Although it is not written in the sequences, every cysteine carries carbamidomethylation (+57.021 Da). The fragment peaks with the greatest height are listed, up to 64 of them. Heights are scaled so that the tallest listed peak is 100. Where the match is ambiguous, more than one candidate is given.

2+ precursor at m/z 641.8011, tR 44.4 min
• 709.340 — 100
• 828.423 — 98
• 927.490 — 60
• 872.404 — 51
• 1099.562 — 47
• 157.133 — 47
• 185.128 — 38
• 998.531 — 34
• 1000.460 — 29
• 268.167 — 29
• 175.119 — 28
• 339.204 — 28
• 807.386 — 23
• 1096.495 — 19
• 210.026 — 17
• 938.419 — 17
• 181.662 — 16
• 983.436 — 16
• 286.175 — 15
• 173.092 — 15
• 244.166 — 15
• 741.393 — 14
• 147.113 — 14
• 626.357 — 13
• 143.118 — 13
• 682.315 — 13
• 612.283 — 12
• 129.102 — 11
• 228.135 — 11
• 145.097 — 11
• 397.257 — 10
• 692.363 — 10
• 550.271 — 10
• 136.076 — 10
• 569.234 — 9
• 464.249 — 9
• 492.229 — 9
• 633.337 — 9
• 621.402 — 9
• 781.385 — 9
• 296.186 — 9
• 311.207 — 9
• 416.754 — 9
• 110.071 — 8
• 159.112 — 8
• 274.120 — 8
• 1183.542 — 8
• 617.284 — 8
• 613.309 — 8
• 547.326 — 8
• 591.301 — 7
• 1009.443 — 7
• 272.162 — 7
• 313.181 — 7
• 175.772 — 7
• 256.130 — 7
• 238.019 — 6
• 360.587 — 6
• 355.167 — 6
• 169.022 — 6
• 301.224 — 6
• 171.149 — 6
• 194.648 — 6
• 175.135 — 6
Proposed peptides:
- VSSAMDTVTESR	90%
Modifications: none
Precursor mass error: +0.4 ppm
Bonds covered: 8 of 11
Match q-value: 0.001
Organism: Mycobacterium tuberculosis
Specificity: one end was not made by the enzyme
Stretches of unproven order: V8-S11
Assignments: 175.12 = y1+, 591.30 = y5+, 692.36 = y6+, 807.39 = y7+, 938.42 = y8+, 1009.44 = y9+, 1096.50 = y10+, 1183.54 = y11+, 256.13 = b3-H2O+, 159.11 = a2+

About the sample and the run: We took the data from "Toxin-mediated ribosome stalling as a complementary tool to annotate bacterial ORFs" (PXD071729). The biological material was derived from Mycobacterium tuberculosis H37Rv. Enzyme: trypsin. The data come from Orbitrap Eclipse.